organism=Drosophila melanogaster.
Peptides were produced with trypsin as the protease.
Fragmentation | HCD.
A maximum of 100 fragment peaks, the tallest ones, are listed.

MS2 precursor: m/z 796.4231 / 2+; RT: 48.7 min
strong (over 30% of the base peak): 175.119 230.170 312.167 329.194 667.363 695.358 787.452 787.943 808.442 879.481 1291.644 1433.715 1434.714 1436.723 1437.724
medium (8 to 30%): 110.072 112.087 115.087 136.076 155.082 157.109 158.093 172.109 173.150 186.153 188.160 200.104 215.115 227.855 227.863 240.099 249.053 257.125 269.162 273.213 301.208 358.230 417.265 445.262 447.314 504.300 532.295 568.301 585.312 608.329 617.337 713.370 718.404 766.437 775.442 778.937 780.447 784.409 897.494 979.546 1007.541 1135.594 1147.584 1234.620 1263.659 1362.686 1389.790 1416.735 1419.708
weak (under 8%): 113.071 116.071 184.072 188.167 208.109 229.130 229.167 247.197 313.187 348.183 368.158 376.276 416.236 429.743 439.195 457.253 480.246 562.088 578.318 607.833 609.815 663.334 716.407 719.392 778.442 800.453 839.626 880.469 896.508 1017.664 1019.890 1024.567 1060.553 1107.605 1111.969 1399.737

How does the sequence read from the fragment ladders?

Precursor (2+) at m/z 796.4231: neutral mass 1590.832 Da.

y series, reading in from the C-terminus, initial value water plus a proton (19.018):
y1 175.119: +156.101 = R
y3 329.194: +154.075 = a gap that fits G + P (order open)
y4 457.253: +128.059 = Q
y5 585.312: +128.059 = Q
y6 713.370: +128.058 = Q
y7 784.409: +71.039 = A
y8 897.494: +113.085 = L/I
y9 1060.553: +163.059 = Y
y10 1147.584: +87.031 = S
y11 1234.620: +87.036 = S
y12 1291.644: +57.024 = G
Last y -> MH+ (whole peptide): 300.19 = A with the terminal +229.16

b series, N-terminal residue first, counted from a proton (1.007):
b1 301.208: +300.201 = A with the terminal +229.16
b2 358.230: +57.022 = G
b3 445.262: +87.032 = S
b4 532.295: +87.033 = S
b5 695.358: +163.063 = Y
b6 808.442: +113.084 = L/I
b7 879.481: +71.039 = A
b8 1007.541: +128.060 = Q
b9 1135.594: +128.053 = Q
b10 1263.659: +128.065 = Q
Remaining mass between the last b ion and MH+ - H2O: 310.17 = a stretch of undetermined residues

The steps fix (+229.16)-AGSSYLAQQQ<154.075>R, where a mass stands for residues that they leave open. Leu and Ile weigh the same, so both are written L.

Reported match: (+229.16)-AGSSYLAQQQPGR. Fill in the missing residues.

PG weighs 154.074, for the gap of 154.075.
Peptide mass: 1590.832 Da (calculated).

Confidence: confident
Ion assignments: 112.087 Imm-R-NH3; 136.076 Imm-Y; 157.109 y1-H2O; 158.093 y1-NH3; 175.119 y1; 215.115 y2-NH3; 230.170 tag ion; 273.213 a1; 301.208 b1; 312.167 y3-NH3; 313.187 int(LAQ); 329.194 y3; 358.230 b2; 417.265 a3; 445.262 b3; 457.253 y4; 504.300 a4; 532.295 b4; 585.312 y5; 667.363 a5; 695.358 b5; 713.370 y6; 780.447 a6; 784.409 y7; 808.442 b6; 879.481 b7; 880.469 y8-NH3; 897.494 y8; 979.546 a8; 1007.541 b8; 1060.553 y9; 1107.605 a9; 1135.594 b9; 1147.584 y10; 1234.620 y11; 1263.659 b10; 1291.644 y12